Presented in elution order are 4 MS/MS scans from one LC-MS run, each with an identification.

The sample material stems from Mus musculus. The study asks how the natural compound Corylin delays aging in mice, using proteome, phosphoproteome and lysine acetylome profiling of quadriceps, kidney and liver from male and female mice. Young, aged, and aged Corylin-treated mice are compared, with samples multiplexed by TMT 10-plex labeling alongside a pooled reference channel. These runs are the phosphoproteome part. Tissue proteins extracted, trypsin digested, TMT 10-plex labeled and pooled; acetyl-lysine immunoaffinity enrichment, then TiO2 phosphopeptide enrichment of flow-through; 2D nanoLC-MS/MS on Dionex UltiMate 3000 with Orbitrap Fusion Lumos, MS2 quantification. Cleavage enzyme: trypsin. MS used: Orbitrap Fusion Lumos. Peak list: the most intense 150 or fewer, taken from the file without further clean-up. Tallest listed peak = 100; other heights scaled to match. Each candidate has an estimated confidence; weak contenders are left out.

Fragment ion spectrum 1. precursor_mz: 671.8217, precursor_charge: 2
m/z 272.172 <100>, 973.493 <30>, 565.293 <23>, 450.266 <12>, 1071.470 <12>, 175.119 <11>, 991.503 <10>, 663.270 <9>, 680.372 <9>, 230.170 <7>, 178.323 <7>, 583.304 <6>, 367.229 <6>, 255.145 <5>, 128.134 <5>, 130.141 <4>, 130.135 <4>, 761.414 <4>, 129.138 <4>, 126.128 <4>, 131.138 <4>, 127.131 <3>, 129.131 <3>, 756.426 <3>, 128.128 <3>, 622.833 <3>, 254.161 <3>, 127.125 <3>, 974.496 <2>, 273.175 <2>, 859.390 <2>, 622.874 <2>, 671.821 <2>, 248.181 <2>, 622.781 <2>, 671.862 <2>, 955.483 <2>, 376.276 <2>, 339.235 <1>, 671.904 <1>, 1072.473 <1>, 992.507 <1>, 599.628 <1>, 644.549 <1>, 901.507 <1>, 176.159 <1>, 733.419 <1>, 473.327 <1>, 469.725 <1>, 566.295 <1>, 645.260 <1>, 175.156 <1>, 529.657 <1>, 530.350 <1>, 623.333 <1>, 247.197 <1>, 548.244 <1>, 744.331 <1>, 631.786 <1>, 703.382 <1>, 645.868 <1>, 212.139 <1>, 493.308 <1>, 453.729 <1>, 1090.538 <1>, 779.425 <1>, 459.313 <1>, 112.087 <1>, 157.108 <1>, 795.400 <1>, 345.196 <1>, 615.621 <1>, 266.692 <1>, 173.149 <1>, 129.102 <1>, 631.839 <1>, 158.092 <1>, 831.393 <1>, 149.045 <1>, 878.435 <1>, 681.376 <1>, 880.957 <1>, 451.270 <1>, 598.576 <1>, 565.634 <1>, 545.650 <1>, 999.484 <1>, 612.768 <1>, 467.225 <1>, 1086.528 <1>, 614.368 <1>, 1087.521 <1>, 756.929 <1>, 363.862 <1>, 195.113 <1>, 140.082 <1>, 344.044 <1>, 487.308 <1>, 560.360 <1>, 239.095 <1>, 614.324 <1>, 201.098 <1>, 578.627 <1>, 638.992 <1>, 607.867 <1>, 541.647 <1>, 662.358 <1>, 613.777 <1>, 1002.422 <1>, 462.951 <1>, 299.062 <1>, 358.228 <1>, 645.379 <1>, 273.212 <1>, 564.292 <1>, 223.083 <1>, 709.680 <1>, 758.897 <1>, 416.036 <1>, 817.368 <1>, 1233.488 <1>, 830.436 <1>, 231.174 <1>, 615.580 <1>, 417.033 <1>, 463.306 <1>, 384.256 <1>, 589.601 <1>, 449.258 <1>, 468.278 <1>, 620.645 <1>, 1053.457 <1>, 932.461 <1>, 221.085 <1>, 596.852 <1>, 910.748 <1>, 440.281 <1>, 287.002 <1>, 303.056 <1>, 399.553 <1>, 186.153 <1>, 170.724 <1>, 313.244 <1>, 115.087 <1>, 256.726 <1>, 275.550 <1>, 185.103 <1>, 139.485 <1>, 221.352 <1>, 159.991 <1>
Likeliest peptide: [TMT6plex]-HT[Phospho]DPVPDPR
Probability correct: 99%
Runners-up: none
Mods: a TMT 6/10/11-plex tag on the N-terminus and phosphorylation on T2 | Calculated mass: 1341.6281 Da
Explained peaks: 175.119 = y1 +R, 272.172 = y2 +P, 680.372 = y6, 795.400 = y7 +D, 367.229 = b1 +[TMT6plex]-H, 548.244 = b2 +T[Phospho], 663.270 = b3 +D, 859.390 = b5 +PV, 1071.470 = b7 +PD, 157.108 = y1-H2O, 158.092 = y1-NH3, 254.161 = y2-H2O, 255.145 = y2-NH3, 467.225 = y4-NH3, 878.435 = y8-H3PO4, 450.266 = b2-H3PO4, 565.293 = b3-H3PO4, 645.260 = b3-H2O, 761.414 = b5-H3PO4, 469.725 = b6-H2O(2+), 973.493 = b7-H3PO4, 1053.457 = b7-H2O, 339.235 = a1, 831.393 = a5, 622.833 = precursor-H3PO4(2+), 671.821 = precursor(2+), 112.087 = imm(R-NH3), 230.170 = whole tag, 126.128 = reporter, 127.125 = reporter, 127.131 = reporter, 128.128 = reporter, 128.134 = reporter, 129.131 = reporter, 129.138 = reporter, 130.135 = reporter, 130.141 = reporter, 131.138 = reporter, 231.174 = whole tag isotope, 273.175 = y2 isotope, 451.270 = b2-H3PO4 isotope, 566.295 = b3-H3PO4 isotope, 623.333 = precursor-H3PO4(2+) isotope, 681.376 = y6 isotope, 974.496 = b7-H3PO4 isotope, 1072.473 = b7 isotope

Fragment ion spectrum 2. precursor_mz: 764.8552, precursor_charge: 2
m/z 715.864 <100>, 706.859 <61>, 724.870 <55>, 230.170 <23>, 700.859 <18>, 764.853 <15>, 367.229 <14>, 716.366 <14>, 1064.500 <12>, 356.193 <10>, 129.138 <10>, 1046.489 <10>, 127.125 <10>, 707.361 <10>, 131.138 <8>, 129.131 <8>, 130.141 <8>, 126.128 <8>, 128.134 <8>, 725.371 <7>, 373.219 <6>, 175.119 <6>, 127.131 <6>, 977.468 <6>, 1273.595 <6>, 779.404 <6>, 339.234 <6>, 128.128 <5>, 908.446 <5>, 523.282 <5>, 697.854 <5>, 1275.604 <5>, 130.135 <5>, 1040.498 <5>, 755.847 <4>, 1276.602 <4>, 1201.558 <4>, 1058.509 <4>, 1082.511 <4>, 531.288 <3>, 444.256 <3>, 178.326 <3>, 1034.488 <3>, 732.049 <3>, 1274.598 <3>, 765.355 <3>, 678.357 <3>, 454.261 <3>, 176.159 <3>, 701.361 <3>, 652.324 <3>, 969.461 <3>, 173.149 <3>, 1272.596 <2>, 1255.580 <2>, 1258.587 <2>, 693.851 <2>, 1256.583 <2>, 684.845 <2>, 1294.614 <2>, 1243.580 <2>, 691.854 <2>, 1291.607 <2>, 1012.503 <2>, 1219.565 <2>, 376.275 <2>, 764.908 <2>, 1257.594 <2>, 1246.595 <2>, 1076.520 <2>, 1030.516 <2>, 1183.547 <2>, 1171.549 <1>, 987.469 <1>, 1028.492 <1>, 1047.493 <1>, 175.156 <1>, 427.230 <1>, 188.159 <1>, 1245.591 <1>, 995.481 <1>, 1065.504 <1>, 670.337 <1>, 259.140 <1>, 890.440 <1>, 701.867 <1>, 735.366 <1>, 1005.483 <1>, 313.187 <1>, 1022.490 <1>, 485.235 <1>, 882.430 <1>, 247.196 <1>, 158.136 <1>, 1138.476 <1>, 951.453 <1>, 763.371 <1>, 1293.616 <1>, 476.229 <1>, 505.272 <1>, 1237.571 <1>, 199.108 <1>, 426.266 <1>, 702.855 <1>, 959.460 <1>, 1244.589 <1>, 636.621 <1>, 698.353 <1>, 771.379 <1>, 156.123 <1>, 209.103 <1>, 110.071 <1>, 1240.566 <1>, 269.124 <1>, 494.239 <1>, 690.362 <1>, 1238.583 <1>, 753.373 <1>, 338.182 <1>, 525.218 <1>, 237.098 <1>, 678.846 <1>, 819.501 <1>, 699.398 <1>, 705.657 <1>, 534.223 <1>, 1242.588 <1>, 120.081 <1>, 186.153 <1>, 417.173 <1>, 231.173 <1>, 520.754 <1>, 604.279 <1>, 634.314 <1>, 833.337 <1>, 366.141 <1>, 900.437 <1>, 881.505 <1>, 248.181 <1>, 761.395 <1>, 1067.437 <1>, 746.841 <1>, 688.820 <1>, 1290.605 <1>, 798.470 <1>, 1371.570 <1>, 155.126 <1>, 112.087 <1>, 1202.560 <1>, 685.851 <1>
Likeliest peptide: [TMT6plex]-HSS[Phospho]ETFSAPTR
Probability correct: 95%
Runners-up: none
Mods: a TMT 6/10/11-plex tag on the N-terminus and phosphorylation on S3 | Calculated mass: 1527.6922 Da
Explained peaks: 175.119 = y1 +R, 373.219 = y3 +PT, 444.256 = y4 +A, 531.288 = y5 +S, 678.357 = y6 +F, 779.404 = y7 +T, 908.446 = y8 +E, 367.229 = b1 +[TMT6plex]-H, 454.261 = b2 +S, 259.140 = y2-NH3, 356.193 = y3-NH3, 427.230 = y4-NH3, 761.395 = y7-H2O, 890.440 = y8-H2O, 977.468 = y9-H3PO4, 1064.500 = y10-H3PO4, 523.282 = b3-H3PO4, 652.324 = b4-H3PO4, 753.373 = b5-H3PO4, 833.337 = b5-H2O, 417.173 = b5-H2O(2+), 900.437 = b6-H3PO4, 987.469 = b7-H3PO4, 1067.437 = b7-H2O, 494.239 = b7-H3PO4(2+), 534.223 = b7-H2O(2+), 1058.509 = b8-H3PO4, 1138.476 = b8-H2O, 339.234 = a1, 426.266 = a2, 715.864 = precursor-H3PO4(2+), 755.847 = precursor-H2O(2+), 764.853 = precursor(2+), 199.108 = internal-PT, 110.071 = imm(H), 112.087 = imm(R-NH3), 120.081 = imm(F), 230.170 = whole tag, 126.128 = reporter, 127.125 = reporter, 127.131 = reporter, 128.128 = reporter, 128.134 = reporter, 129.131 = reporter, 129.138 = reporter, 130.135 = reporter, 130.141 = reporter, 131.138 = reporter, 231.173 = whole tag isotope, 716.366 = precursor-H3PO4(2+) isotope, 765.355 = precursor(2+) isotope, 1065.504 = y10-H3PO4 isotope

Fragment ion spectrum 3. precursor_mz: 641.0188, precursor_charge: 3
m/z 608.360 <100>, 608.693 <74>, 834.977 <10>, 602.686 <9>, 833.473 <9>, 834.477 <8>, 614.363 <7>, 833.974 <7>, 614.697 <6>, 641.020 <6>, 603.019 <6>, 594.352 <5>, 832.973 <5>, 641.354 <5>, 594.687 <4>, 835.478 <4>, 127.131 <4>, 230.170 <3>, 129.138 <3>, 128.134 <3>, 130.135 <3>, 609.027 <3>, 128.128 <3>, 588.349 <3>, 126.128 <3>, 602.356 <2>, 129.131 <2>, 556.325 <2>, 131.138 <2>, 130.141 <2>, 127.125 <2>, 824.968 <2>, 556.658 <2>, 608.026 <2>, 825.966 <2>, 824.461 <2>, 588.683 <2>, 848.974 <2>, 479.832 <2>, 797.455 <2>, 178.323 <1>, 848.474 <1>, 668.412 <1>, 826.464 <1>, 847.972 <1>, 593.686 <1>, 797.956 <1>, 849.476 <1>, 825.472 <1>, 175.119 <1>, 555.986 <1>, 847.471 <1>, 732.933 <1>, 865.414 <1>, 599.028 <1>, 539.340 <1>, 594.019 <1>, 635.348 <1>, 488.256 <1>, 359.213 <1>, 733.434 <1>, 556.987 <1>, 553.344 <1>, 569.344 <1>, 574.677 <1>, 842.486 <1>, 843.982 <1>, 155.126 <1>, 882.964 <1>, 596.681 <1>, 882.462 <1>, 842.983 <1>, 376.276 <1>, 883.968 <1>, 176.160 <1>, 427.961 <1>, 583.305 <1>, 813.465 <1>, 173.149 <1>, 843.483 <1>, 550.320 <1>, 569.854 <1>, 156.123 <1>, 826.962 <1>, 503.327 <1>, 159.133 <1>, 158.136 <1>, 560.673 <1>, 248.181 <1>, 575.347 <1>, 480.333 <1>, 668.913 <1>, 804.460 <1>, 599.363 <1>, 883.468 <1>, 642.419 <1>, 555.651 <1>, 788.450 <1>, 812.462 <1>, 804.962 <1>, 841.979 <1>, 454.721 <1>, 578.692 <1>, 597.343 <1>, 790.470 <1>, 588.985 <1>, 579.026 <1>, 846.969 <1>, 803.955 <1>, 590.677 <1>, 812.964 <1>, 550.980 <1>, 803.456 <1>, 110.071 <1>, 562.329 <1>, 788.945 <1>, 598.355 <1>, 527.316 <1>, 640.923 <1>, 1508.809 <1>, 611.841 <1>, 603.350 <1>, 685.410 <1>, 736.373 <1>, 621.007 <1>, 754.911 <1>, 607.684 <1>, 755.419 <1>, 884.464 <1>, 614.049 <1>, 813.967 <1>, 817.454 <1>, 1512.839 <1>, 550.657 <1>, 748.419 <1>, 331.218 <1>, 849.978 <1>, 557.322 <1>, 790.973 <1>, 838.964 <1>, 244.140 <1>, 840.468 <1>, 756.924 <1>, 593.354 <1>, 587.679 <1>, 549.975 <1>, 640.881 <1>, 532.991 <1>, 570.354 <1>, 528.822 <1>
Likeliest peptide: [TMT6plex]-EETFEK[TMT6plex]K[TMT6plex]S[Phospho]R
Probability correct: 85%
Runners-up: none of these - 15%
Mods: a TMT 6/10/11-plex tag on the N-terminus, a TMT 6/10/11-plex tag on K6, a TMT 6/10/11-plex tag on K7 and phosphorylation on S8 | Calculated mass: 1920.0326 Da
Explained peaks: 175.119 = y1 +R, 528.822 = y4(2+) +K[TMT6plex]K[TMT6plex]S[Phospho], 359.213 = b1 +[TMT6plex]-E, 488.256 = b2 +E, 736.373 = b4 +TF, 865.414 = b5 +E, 611.841 = b6(2+) +K[TMT6plex], 790.470 = b7(2+) +K[TMT6plex], 244.140 = y2-H3PO4, 479.832 = y4-H3PO4(2+), 668.412 = y7-H3PO4(2+), 732.933 = y8-H3PO4(2+), 824.968 = b8-H3PO4(2+), 331.218 = a1, 608.360 = precursor-H3PO4(3+), 635.348 = precursor-NH3(3+), 641.020 = precursor(3+), 230.170 = whole tag, 126.128 = reporter, 127.125 = reporter, 127.131 = reporter, 128.128 = reporter, 128.134 = reporter, 129.131 = reporter, 129.138 = reporter, 130.135 = reporter, 130.141 = reporter, 131.138 = reporter, 480.333 = y4-H3PO4(2+) isotope, 608.693 = precursor-H3PO4(3+) isotope, 609.027 = precursor-H3PO4(3+) 2nd isotope, 641.354 = precursor(3+) isotope, 668.913 = y7-H3PO4(2+) isotope, 733.434 = y8-H3PO4(2+) isotope, 790.973 = b7(2+) isotope, 825.472 = b8-H3PO4(2+) isotope

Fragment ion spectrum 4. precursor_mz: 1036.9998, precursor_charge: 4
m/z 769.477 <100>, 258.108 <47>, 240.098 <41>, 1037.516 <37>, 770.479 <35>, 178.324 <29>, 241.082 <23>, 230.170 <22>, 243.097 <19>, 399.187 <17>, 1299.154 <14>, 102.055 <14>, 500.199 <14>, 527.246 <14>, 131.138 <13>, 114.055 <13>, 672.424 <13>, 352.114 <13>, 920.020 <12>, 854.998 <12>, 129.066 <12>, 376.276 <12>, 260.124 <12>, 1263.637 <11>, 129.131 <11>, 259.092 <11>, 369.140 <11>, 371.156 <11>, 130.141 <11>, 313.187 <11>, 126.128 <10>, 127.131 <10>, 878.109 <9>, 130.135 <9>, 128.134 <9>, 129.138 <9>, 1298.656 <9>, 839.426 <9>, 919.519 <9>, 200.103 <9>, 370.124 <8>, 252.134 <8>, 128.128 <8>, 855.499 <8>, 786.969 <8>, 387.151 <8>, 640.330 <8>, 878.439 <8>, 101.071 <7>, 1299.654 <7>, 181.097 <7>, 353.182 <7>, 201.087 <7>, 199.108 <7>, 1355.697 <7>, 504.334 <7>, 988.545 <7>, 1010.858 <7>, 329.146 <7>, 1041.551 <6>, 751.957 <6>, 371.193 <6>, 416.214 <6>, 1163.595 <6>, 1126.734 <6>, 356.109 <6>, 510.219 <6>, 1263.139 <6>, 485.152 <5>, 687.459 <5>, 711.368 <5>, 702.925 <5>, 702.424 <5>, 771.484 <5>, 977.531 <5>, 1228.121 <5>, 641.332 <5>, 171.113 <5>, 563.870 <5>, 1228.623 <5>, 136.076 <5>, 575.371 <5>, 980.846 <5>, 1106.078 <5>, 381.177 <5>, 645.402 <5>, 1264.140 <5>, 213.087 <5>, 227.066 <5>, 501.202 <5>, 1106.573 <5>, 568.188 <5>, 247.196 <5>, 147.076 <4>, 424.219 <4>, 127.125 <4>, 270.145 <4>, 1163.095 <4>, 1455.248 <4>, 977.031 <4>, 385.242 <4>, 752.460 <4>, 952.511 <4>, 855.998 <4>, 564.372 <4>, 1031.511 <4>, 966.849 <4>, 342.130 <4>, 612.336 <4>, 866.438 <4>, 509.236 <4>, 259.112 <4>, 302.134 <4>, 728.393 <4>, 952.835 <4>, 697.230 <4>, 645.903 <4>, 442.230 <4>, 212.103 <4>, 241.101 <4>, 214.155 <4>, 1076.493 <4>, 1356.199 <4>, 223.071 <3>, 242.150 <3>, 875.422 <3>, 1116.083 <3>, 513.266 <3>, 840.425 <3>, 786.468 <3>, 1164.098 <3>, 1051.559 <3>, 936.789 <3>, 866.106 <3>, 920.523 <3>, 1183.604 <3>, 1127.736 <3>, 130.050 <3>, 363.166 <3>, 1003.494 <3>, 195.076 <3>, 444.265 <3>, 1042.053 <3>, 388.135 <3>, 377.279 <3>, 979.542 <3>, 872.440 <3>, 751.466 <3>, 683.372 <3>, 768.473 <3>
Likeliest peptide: [Acetyl]-AEQEPTAEQLAQIAAENEEDEHS[Phospho]VNYK[TMT6plex]PPAQK[TMT6plex]
Probability correct: 99%
Runners-up: none
Mods: acetylation on the N-terminus, phosphorylation on S23, a TMT 6/10/11-plex tag on K27 and a TMT 6/10/11-plex tag on K32 | Calculated mass: 4143.9680 Da
Explained peaks: 376.276 = y1 +K[TMT6plex], 504.334 = y2 +Q, 575.371 = y3 +A, 672.424 = y4 +P, 769.477 = y5 +P, 385.242 = y5(2+), 1126.734 = y6 +K[TMT6plex], 563.870 = y6(2+), 645.402 = y7(2+) +Y, 702.424 = y8(2+) +N, 751.957 = y9(2+) +V, 114.055 = b1 +[Acetyl]-A, 243.097 = b2 +E, 371.156 = b3 +Q, 500.199 = b4 +E, 786.468 = y10-H3PO4(2+), 854.998 = y11-H3PO4(2+), 919.519 = y12-H3PO4(2+), 977.031 = y13-H3PO4(2+), 1041.551 = y14-H3PO4(2+), 1106.078 = y15-H3PO4(2+), 1163.095 = y16-H3PO4(2+), 1263.139 = y18-H3PO4(2+), 1298.656 = y19-H3PO4(2+), 252.134 = internal-PTA-H2O, 270.145 = internal-PTA, 302.134 = internal-TAE, 313.187 = internal-QLA, 329.146 = internal-AEQ, 353.182 = internal-EQL-H2O, 369.140 = internal-EQE-H2O, 371.193 = internal-EQL, 387.151 = internal-EQE, 399.187 = internal-EPTA, 442.230 = internal-AEQL, 527.246 = internal-PTAEQ, 640.330 = internal-PTAEQL, 101.071 = imm(Q), 102.055 = imm(E), 136.076 = imm(Y), 230.170 = whole tag, 126.128 = reporter, 127.125 = reporter, 127.131 = reporter, 128.128 = reporter, 128.134 = reporter, 129.131 = reporter, 129.138 = reporter, 130.135 = reporter, 130.141 = reporter, 131.138 = reporter, 377.279 = y1 isotope, 501.202 = b4 isotope, 564.372 = y6(2+) isotope, 641.332 = internal-PTAEQL isotope, 645.903 = y7(2+) isotope, 702.925 = y8(2+) isotope, 752.460 = y9(2+) isotope, 770.479 = y5 isotope, 771.484 = y5 2nd isotope, 855.499 = y11-H3PO4(2+) isotope, 855.998 = y11-H3PO4(2+) 2nd isotope, 920.020 = y12-H3PO4(2+) isotope, 920.523 = y12-H3PO4(2+) 2nd isotope, 977.531 = y13-H3PO4(2+) isotope, 1042.053 = y14-H3PO4(2+) isotope, 1106.573 = y15-H3PO4(2+) isotope, 1127.736 = y6 isotope, 1163.595 = y16-H3PO4(2+) isotope, 1164.098 = y16-H3PO4(2+) 2nd isotope, 1263.637 = y18-H3PO4(2+) isotope, 1264.140 = y18-H3PO4(2+) 2nd isotope, 1299.154 = y19-H3PO4(2+) isotope, 1299.654 = y19-H3PO4(2+) 2nd isotope